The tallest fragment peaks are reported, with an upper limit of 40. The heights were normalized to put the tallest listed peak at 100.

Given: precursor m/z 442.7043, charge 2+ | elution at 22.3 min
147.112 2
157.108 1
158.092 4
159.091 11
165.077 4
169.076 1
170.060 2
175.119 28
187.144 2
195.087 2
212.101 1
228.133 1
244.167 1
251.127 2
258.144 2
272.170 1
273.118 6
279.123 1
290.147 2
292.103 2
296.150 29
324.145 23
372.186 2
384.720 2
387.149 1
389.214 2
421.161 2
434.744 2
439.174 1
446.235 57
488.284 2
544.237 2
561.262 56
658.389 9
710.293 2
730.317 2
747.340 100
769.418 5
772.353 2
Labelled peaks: 175.119: y1+; 290.147: y2+; 389.214: y3+; 446.235: y4+; 561.262: y5+; 747.340: y6+; 324.145: b2+; 439.174: b3+; 710.293: b6+; 157.108: y1-H2O+; 158.092: y1-NH3+; 273.118: y2-NH3+; 372.186: y3-NH3+; 544.237: y5-NH3+; 730.317: y6-NH3+; 421.161: b3-H2O+; 296.150: a2+; 387.149: internal DGVD; 159.091: immonium W
Peptide: HWDGVDR, confident, 99%
Theoretical neutral mass: 883.3937 Da
Share of listed intensity explained: 88%
Bond coverage: 6 of 6
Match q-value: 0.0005
Precursor neutral mass: 883.394 Da
Order not fixed by the main ion series: none

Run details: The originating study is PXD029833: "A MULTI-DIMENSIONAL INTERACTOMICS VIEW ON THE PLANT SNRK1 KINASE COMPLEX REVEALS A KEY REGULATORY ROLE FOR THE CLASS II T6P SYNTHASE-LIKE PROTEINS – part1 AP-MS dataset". The biological source of the sample is Arabidopsis thaliana. The proteins underwent trypsin digestion.